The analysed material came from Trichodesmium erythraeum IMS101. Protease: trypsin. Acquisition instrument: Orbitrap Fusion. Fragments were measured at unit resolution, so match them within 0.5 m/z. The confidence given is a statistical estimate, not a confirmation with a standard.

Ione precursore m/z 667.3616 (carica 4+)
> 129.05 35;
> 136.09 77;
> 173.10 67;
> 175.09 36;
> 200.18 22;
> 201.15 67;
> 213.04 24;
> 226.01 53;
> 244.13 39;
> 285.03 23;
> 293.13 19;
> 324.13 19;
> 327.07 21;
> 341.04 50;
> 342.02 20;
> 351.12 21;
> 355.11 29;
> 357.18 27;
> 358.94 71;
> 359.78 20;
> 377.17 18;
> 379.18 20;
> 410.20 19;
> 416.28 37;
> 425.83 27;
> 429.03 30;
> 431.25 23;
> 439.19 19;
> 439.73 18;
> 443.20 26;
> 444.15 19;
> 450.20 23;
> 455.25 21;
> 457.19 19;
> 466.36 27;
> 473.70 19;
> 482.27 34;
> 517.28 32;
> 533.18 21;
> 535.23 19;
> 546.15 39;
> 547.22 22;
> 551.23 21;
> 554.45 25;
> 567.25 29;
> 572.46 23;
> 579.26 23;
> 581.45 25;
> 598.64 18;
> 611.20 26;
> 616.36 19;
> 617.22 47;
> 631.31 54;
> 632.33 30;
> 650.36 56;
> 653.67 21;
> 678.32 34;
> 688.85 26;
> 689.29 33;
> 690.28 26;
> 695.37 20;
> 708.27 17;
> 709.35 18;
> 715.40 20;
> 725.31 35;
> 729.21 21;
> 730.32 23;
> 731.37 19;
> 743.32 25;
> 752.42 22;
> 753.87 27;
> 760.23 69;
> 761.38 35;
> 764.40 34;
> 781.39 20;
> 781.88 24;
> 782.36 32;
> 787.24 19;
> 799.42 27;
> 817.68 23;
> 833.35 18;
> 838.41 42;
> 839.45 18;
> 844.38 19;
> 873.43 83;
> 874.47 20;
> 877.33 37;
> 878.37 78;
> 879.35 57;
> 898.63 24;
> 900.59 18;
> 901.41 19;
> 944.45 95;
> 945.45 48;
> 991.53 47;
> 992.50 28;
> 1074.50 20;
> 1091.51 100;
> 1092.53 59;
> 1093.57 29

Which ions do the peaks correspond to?
173.10 -> a(2); 175.09 -> y(1); 201.15 -> b(2); 416.28 -> y(3); 517.28 -> y(4); 551.23 -> b(5); 631.31 -> y(5); 650.36 -> b(6); 715.40 -> b(13)-H2O 2+ or y(12)-H2O 2+; 743.32 -> y(6)-NH3; 760.23 -> y(6); 761.38 -> y(6) M+1; 764.40 -> b(7); 782.36 -> y(13) 2+; 838.41 -> y(14) 2+; 873.43 -> y(7); 874.47 -> y(7) M+1; 878.37 -> b(8); 879.35 -> b(8) M+1; 944.45 -> y(8); 945.45 -> y(8) M+1; 991.53 -> b(9); 992.50 -> b(9) M+1; 1074.50 -> y(9)-NH3; 1091.51 -> y(9); 1092.53 -> y(9) M+1

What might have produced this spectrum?
SLVNHVNNLLDLDKFALENTQLR - confident

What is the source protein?
DUF2993 domain-containing protein (Tery_4285, Q10WU3), residues 202 to 224.